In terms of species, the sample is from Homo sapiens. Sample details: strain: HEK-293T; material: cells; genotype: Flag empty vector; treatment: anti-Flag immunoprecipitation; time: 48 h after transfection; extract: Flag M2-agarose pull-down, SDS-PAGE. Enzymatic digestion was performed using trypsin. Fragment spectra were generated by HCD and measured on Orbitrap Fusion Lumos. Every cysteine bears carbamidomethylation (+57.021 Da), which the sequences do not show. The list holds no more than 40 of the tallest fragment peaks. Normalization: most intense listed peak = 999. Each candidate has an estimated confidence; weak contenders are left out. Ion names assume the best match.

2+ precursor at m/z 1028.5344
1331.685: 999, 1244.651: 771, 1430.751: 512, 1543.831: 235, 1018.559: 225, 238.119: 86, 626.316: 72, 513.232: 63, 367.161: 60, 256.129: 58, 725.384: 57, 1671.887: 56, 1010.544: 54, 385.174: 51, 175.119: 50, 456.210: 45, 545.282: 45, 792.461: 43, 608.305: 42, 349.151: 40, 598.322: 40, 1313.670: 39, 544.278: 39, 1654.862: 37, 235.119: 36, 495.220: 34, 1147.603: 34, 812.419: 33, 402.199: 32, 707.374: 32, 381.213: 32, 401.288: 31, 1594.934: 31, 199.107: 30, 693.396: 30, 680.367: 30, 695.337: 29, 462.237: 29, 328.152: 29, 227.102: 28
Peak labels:
y1: 175.119
y3: 401.288
y5: 693.396
y6: 792.461
y8: 1018.559
y9: 1147.603
y10: 1244.651
y11: 1331.685
y12: 1430.751
y13: 1543.831
y14: 1671.887
b3: 256.129
b4: 385.174
b5: 513.232
b6: 626.316
b7: 725.384
b8: 812.419
y11-18: 1313.670
y14-17: 1654.862
b3-18: 238.119
b4-18: 367.161
b5-18: 495.220
b6-18: 608.305
b7-18: 707.374
a6: 598.322
internal PT: 199.107
internal PE: 227.102
internal PTE: 328.152
internal PTEQ: 456.210
Interpretation: GPTEQLVSPEPEVYEILR - very high
Chemical formula: C92H146N22O31 | Mass error: +0.9 ppm | Matched intensity: 91% | Backbone bonds with an ion: 12 of 17 | Taxon: Homo sapiens